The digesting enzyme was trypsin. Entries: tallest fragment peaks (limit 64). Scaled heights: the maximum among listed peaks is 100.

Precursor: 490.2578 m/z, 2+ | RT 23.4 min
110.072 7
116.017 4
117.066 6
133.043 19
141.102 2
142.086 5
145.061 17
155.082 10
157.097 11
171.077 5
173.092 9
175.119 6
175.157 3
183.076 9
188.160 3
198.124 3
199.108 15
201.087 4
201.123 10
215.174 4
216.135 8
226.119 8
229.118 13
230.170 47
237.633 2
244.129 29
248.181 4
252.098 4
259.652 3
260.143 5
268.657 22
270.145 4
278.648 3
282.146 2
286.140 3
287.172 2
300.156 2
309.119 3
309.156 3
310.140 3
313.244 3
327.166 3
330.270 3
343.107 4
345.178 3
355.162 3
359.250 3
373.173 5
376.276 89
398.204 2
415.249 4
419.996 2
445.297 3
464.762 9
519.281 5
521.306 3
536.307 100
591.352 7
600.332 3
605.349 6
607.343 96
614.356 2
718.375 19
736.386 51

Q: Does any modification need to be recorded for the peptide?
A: Yes. Modification entry: carbamidomethylation on C6 and a TMT 6/10/11-plex tag on K7.

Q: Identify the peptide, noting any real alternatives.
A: SGVEAC(+57.02)K(+229.16) [probable]

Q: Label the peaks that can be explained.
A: y1 at 376.276, y2 at 536.307, y3 at 607.343, y4 at 736.386, b2 at 145.061, b3 at 244.129, b4 at 373.173, y1-NH3 at 359.250, y2-NH3 at 519.281, y4-H2O at 718.375, b3-H2O at 226.119, b4-H2O at 355.162, a2 at 117.066, a3 at 216.135, a4 at 345.178, int(GV) at 157.097, int(EA-CO) at 173.092, int(EA-H2O) at 183.076, int(EA) at 201.087, int(VE-CO) at 201.123, int(VE) at 229.118, int(VEA-H2O) at 282.146, int(GVE) at 286.140, int(VEA) at 300.156, imm(C(cam)) at 133.043, whole tag at 230.170